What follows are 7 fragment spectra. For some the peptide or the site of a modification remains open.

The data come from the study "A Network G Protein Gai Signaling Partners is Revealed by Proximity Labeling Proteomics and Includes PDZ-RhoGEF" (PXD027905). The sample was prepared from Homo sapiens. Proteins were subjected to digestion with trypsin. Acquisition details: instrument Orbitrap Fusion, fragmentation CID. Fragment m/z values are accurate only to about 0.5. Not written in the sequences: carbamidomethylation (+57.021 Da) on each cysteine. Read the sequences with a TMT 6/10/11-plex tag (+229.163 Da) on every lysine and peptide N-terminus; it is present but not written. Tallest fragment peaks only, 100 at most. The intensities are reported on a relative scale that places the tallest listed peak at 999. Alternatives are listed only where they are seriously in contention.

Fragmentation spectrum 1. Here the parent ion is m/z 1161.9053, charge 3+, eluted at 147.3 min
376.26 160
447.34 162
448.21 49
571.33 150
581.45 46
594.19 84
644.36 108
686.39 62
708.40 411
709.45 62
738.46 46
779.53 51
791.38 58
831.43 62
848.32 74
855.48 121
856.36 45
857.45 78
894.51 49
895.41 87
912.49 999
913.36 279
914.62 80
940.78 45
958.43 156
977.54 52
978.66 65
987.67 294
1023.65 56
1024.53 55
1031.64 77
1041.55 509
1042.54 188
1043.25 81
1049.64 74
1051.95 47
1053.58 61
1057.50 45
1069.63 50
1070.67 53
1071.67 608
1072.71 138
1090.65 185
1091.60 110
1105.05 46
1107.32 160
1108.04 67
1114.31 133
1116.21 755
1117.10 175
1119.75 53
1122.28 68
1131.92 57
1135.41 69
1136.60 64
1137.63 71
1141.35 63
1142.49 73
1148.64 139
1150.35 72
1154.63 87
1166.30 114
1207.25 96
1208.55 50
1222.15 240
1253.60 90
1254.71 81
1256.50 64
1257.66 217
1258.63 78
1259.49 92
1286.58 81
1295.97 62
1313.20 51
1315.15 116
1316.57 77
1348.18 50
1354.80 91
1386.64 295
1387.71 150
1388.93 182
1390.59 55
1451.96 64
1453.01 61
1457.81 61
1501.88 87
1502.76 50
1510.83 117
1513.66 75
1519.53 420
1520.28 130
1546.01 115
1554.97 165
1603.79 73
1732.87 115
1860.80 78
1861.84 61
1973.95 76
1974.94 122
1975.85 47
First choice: LDLN[+0.9840]GNTLGEEGCEQLQEVLEGFNM[+15.9949]AK
ID confidence: 90%
Lower-ranked matches: LDLNGN[+0.9840]TLGEEGCEQLQEVLEGFNM[+15.9949]AK (confidence 5%)
Localization is not certain.
Fragment ions (first sequence): 912.49 (y6), 1116.21 (b18^2), 1071.67 (b8), 1041.55 (y7), 1519.53 (b25^2), 708.40 (y4), 1386.64 (b11), 987.67 (b16^2), 913.36 (y6 M+1), 1222.15 (b20^2), 1257.66 (b10), 1042.54 (y7 M+1), 1388.93 (b23^2), 1554.97 (b26^2), 447.34 (y2), 376.26 (y1), 958.43 (b7), 571.33 (b3), 1387.71 (b11 M+1), 1072.71 (b8 M+1), 1114.31 (y17^2), 855.48 (y5), 1510.83 (y11), 1315.15 (b22^2), 1732.87 (b14), 1546.01 (b26-H2O^2), 1207.25 (y19^2), 1253.60 (y9), 895.41 (y6-NH3), 1154.63 (y8), 1286.58 (b21^2), 1254.71 (y9 M+1), 857.45 (b6), 1860.80 (b15), 1258.63 (b10 M+1), 1973.95 (b16), 1513.66 (y25^2), 1049.64 (y16^2), 1603.79 (b13), 1137.63 (y8-NH3), 978.66 (b16-H2O^2), 686.39 (b4), 709.45 (y4 M+1), 1861.84 (b15 M+1), 1053.58 (b8-H2O), 894.51 (y6-H2O), 448.21 (y2 M+1), 1105.05 (y17-H2O^2), 856.36 (y5 M+1)

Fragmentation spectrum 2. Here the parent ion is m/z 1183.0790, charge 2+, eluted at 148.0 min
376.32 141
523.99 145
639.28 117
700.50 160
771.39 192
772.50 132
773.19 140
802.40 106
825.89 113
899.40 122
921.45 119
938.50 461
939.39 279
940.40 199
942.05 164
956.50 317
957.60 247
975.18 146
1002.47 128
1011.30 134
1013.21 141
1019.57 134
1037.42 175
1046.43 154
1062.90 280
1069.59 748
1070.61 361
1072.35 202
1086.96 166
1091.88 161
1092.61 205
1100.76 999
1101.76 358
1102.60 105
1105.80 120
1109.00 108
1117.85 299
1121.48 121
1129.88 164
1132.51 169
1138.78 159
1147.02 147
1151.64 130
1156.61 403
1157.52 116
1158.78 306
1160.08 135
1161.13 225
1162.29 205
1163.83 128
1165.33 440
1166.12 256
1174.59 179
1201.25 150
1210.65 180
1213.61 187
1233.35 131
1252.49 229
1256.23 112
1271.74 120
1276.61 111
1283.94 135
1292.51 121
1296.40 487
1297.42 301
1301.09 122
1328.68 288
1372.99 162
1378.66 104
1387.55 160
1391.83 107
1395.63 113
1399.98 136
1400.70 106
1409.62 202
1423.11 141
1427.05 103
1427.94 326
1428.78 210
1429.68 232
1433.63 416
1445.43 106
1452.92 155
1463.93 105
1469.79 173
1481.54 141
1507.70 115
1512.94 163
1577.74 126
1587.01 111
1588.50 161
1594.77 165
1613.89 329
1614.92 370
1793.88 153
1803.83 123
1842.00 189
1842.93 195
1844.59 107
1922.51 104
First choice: TIQGAANALSGDVWDIDNEF
ID confidence: 99%
Fragment ions: 1069.59 (b9), 1296.40 (y11), 938.50 (b8-H2O or y7), 1156.61 (b10), 1614.92 (b14 M+1), 1070.61 (b9 M+1), 1613.89 (b14), 1427.94 (b13), 956.50 (b8), 1297.42 (y11 M+1), 1328.68 (b12), 957.60 (b8 M+1), 1428.78 (b13 M+1), 1409.62 (y12), 1842.93 (b16 M+1), 771.39 (b6), 1842.00 (b16), 1213.61 (b11), 1037.42 (y8), 1594.77 (y14), 700.50 (b5), 1793.88 (y17), 1157.52 (b10 M+1)

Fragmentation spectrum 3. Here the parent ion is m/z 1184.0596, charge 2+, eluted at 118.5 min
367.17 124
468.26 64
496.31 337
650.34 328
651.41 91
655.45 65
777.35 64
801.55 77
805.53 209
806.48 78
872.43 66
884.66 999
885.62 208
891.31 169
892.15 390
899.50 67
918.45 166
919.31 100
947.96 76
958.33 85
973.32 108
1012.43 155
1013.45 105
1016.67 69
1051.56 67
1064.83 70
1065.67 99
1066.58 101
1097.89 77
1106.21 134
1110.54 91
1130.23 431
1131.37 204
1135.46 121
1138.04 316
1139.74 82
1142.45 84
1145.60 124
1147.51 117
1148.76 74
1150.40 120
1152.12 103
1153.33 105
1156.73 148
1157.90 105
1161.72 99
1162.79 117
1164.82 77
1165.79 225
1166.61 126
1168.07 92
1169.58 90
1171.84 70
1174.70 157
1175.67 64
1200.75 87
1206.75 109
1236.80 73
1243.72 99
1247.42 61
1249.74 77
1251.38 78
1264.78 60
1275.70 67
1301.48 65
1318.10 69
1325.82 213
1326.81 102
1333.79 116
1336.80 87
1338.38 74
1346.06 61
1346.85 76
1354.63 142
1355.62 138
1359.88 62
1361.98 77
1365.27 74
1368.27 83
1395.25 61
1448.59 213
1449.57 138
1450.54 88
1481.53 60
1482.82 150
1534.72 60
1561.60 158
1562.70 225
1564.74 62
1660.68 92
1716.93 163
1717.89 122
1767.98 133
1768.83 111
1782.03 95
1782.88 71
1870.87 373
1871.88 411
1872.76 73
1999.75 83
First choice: HEPLVLFCESCDTLTCR via the M+1 peak
ID confidence: 99%
Fragment ions: 1871.88 (y15 M+1), 1870.87 (y15), 496.31 (b2), 650.34 (y5), 1448.59 (y11), 805.53 (b5), 918.45 (b6), 1716.93 (b12), 1561.60 (y12), 1174.70 (precursor-H2O^2), 1012.43 (y8), 1354.63 (b9), 1355.62 (b9 M+1), 1449.57 (y11 M+1), 367.17 (b1), 1717.89 (b12 M+1), 1013.45 (y8 M+1), 919.31 (b6 M+1), 1065.67 (b7), 1660.68 (y13), 1336.80 (b9-H2O), 806.48 (b5 M+1), 801.55 (b11^2), 1016.67 (b15^2), 1301.48 (y10), 777.35 (a5), 468.26 (a2)

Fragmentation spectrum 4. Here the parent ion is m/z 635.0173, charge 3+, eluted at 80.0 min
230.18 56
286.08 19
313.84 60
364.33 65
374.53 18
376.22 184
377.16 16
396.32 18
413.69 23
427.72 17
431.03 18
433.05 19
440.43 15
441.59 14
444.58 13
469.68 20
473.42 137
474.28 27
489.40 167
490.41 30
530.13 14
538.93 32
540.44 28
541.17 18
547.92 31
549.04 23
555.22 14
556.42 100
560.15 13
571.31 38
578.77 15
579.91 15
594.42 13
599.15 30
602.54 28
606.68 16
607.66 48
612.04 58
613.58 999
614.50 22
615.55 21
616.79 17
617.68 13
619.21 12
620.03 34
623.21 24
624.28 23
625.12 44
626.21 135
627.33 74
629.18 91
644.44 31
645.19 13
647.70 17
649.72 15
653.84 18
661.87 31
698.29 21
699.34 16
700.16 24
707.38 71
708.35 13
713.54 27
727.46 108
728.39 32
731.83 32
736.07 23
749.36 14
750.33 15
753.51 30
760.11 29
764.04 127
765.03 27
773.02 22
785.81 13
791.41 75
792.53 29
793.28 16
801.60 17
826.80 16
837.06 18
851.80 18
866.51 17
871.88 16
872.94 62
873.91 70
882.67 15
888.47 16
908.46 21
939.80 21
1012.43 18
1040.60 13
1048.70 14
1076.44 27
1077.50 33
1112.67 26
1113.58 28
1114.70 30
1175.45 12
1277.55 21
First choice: NSVNM[+15.9949]PGMVTHIK via the M+1 peak
ID confidence: 99%
Fragment ions: 376.22 (y1), 489.40 (y2), 473.42 (b7^2), 626.21 (y3 or b4-H2O), 764.04 (b12^2), 727.46 (y4), 556.42 (y8^2), 791.41 (b5), 707.38 (b11^2), 364.33 (y4^2), 538.93 (b8^2), 728.39 (y4 M+1), 644.44 (b4), 490.41 (y2 M+1), 792.53 (b5 M+1), 1076.44 (b8), 377.16 (y1 M+1)

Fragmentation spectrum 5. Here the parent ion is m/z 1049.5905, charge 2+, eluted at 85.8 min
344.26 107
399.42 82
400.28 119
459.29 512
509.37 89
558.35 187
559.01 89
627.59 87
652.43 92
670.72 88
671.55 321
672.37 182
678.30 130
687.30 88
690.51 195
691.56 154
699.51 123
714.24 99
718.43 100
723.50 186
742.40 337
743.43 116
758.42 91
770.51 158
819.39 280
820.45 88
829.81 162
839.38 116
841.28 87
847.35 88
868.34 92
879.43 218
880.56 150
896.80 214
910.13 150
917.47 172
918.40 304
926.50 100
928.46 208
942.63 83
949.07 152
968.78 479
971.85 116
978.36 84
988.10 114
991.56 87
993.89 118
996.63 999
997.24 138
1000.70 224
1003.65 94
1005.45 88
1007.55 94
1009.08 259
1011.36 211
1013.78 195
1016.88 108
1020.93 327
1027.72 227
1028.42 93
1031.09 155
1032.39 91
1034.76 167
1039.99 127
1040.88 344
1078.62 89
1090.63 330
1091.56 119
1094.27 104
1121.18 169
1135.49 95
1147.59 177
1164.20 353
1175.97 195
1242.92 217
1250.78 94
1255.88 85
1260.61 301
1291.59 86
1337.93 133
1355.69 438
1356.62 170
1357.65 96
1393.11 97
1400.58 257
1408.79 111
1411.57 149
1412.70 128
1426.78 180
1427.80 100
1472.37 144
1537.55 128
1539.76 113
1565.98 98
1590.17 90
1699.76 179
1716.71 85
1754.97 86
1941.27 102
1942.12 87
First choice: NDVLAHQATVETVNK via the M+1 peak
ID confidence: 99%
Fragment ions: 459.29 (b2), 1355.69 (y10), 1040.88 (precursor-NH3^2), 742.40 (b5), 1090.63 (y8), 671.55 (b4), 918.40 (y6), 1260.61 (b10-H2O), 819.39 (y5), 879.43 (b6), 690.51 (y4), 558.35 (b3), 672.37 (b4 M+1), 1426.78 (y11), 1356.62 (y10 M+1), 770.51 (y12^2), 880.56 (b6 M+1), 1039.99 (precursor-H2O^2), 1091.56 (y8 M+1), 743.43 (b5 M+1), 1539.76 (y12), 1408.79 (y11-H2O), 344.26 (b1), 1427.80 (y11 M+1), 1007.55 (b7), 1078.62 (b8), 820.45 (y5 M+1)

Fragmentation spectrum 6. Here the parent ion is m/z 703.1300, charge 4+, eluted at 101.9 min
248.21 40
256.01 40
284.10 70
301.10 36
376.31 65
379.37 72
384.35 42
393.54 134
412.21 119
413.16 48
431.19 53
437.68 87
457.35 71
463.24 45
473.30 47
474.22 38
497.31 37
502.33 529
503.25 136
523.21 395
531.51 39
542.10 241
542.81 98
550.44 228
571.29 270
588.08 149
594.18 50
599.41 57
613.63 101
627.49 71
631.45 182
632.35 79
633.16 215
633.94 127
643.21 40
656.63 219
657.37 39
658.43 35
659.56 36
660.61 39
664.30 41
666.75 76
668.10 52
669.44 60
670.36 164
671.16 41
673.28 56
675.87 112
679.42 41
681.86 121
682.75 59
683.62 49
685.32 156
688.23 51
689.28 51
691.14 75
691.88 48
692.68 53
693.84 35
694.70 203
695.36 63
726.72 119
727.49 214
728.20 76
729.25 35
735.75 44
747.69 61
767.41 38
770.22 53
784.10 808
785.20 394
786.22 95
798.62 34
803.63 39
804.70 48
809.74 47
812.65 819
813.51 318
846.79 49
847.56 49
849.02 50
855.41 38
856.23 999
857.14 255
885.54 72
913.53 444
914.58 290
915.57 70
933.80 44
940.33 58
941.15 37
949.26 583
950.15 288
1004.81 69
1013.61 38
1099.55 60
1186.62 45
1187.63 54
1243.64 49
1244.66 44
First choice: unknown

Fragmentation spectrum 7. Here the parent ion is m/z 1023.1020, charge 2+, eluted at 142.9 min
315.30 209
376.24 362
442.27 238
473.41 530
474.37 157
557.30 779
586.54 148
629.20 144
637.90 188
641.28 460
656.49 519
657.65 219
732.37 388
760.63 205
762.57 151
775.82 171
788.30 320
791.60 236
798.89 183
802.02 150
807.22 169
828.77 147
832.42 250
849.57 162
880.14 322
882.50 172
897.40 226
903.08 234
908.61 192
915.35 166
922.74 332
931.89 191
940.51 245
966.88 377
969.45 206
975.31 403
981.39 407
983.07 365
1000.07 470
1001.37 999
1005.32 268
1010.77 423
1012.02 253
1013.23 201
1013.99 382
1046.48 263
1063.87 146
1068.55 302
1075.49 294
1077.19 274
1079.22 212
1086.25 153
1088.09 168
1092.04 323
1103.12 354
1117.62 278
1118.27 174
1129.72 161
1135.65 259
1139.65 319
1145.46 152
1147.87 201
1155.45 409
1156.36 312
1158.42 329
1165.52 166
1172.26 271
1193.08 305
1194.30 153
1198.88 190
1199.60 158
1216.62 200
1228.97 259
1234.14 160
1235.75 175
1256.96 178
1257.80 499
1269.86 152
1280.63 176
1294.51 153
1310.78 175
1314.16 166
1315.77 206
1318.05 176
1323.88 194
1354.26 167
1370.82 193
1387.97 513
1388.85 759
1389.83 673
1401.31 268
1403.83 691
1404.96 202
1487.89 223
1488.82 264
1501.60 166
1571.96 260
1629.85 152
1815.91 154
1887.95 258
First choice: LVDVPFQVEFPAPK via the M+1 peak
ID confidence: 98%
Fragment ions: 557.30 (b3), 1388.85 (y10), 1403.83 (b10), 1389.83 (y10 M+1), 473.41 (y2), 656.49 (b4), 641.28 (y4), 1013.99 (precursor-H2O^2), 376.24 (y1), 1571.96 (b12), 442.27 (b2), 1487.89 (y11), 657.65 (b4 M+1), 315.30 (a1), 1404.96 (b10 M+1), 1370.82 (y10-H2O), 882.50 (b6-H2O), 474.37 (y2 M+1), 802.02 (y12^2)